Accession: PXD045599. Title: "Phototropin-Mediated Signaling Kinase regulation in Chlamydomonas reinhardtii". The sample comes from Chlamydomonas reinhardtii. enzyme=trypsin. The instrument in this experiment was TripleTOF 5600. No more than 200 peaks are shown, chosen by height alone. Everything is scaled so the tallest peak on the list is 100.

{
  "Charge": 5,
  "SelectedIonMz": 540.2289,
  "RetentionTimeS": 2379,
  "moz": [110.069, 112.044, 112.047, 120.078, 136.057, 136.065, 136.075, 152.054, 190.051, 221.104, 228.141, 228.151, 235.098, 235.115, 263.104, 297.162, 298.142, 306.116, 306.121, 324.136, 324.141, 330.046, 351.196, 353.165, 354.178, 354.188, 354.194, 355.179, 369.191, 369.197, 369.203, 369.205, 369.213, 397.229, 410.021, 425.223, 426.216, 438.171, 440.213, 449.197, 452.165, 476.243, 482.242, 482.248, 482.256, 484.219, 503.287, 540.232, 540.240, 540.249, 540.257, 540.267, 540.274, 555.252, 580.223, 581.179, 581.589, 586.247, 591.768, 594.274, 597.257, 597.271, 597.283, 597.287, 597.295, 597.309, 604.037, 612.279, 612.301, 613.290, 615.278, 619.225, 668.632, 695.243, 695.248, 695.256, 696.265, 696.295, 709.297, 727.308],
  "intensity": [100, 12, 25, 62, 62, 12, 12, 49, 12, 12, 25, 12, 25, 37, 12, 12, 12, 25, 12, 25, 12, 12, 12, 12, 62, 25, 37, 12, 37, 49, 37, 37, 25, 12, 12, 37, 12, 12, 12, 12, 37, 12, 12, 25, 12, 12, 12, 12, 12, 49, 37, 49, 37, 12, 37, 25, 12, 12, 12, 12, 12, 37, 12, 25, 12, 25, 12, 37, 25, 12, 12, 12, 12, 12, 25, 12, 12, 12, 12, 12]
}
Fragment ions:
y(3) +HGR	369.197
y(4) +D	484.219
y(5) +A	555.252
y(6) +G	612.279
y(7) +D	727.308
b(2) +RA	228.141
b(4) +S(+79.97)G	452.165
b(6) +AG	580.223
b(7) +D	695.248
y(6)-H2O	594.274
y(7)-H2O	709.297
b(3)-H3PO4	297.162
b(4)-H3PO4	354.188
b(5)-H3PO4	425.223
b(6)-H3PO4	482.248
b(7)-H3PO4	597.271
int(PAEAA)	440.213
imm H	110.069
imm F	120.078
Peptide matches:
  RAS(+79.97)GAGDFDGEHPAEAAGGHDGADHGR, probability 0.90
PTMs: phosphorylation on S3
Chemical formula: C105H154N39O44P
Theoretical neutral mass: 2696.0749 Da
Error: +12.3 ppm
Explained intensity: 32%
Backbone bonds with an ion: 9 of 26
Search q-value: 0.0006
From protein: Uncharacterized protein (CHLRE_12g498150v5, A0A2K3D3E8)
Organism: Chlamydomonas reinhardtii
Observed mass: 2696.108 Da
Stretches of unproven order: R1-A2, S3-G4, A5-G6, F8-H20, H25-R27